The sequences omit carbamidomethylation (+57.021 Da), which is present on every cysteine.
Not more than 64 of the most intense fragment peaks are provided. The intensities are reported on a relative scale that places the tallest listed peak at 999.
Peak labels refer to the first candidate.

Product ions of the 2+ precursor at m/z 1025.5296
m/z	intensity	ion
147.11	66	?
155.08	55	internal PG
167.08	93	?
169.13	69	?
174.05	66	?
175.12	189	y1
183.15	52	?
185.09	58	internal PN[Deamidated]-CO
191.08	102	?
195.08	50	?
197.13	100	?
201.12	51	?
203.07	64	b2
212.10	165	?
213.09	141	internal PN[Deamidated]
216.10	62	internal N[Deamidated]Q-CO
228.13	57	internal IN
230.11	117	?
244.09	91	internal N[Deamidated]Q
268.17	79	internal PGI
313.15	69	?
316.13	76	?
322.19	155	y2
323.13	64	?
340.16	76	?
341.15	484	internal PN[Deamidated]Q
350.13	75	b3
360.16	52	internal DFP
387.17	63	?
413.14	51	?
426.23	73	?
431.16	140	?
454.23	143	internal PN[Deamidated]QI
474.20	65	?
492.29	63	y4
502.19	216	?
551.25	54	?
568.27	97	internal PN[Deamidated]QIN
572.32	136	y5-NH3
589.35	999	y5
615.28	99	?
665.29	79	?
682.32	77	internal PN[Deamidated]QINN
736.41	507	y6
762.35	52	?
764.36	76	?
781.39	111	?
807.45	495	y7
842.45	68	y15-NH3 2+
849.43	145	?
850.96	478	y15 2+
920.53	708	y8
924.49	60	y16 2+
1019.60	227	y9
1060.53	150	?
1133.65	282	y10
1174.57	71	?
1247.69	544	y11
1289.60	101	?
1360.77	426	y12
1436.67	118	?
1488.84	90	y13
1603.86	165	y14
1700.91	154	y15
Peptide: SDFPN[Deamidated]QINNVLAFPGIFR
How sure: 95%
Runners-up: SDFPNQ[Deamidated]INNVLAFPGIFR (5%)
Localization is not certain.
Elemental formula: C95H140N24O27; Calculated monoisotopic mass: 2049.0320 Da; Precursor error: +6.2 ppm; Matched intensity: 72%; Bonds covered: 15 of 17; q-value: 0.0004; Neutral mass: 2049.045 Da; Order not fixed by the main ion series: S1-D2, G15-I16

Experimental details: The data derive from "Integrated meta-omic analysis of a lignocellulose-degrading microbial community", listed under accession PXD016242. Experimental condition: organism: SEM1b microbial consortium (Ruminiclostridium thermocellum, Coprothermobacter proteolyticus, Methanothermobacter thermautotrophicus and others); material: cells from culture; medium: spruce cellulose medium; time: 13 h. Protein cleavage by trypsin. The mass spectrometer used was Q Exactive, with HCD as the fragmentation method.